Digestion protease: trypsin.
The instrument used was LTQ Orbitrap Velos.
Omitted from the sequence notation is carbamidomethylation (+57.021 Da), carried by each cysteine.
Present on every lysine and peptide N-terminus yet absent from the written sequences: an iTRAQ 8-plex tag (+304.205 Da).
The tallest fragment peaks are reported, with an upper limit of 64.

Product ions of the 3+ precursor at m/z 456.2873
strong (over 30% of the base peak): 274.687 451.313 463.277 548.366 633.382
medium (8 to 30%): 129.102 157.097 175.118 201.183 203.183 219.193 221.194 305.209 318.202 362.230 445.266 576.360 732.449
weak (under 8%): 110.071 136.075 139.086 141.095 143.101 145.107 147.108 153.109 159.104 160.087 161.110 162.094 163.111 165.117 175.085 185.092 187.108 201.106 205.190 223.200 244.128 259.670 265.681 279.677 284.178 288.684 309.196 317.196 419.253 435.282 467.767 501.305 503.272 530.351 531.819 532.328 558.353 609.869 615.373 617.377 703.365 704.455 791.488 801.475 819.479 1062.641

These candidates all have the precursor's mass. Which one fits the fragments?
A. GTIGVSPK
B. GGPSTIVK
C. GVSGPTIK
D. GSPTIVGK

A (GTIGVSPK).

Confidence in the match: 99%
Explained peaks: 129.10 int(GV-CO); 157.10 int(GV); 185.09 int(SP); 187.11 int(VS); 244.13 int(GVS); 274.69 y2++; 305.21 whole tag; 309.20 y3-H2O++; 318.20 y3++; 362.23 b1; 435.28 a2; 445.27 b2-H2O; 451.31 y1; 463.28 b2; 530.35 y2-H2O; 548.37 y2; 558.35 b3-H2O; 576.36 b3; 615.37 b4-H2O; 633.38 b4; 704.46 a5; 732.45 b5; 791.49 y5; 801.48 b6-H2O; 819.48 b6